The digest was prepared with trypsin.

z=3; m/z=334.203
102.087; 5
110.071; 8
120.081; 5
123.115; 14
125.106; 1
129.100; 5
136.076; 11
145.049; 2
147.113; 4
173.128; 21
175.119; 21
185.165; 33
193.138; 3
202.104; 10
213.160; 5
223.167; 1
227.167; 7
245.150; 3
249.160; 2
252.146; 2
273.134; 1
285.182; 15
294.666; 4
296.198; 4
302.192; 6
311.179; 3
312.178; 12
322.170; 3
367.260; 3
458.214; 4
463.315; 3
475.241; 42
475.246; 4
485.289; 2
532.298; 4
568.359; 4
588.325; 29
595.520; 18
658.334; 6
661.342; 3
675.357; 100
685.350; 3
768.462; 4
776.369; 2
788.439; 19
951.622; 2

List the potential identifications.
VILSIYHR, near certain

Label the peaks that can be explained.
y5 675.357, y3 475.241, a2 185.165, y4 588.325, y1 175.119, y6 788.439, y2 312.178, immonium Y 136.076, immonium H 110.071, y5-NH3 658.334, b2 213.160, y3-NH3 458.214, y4^2 294.666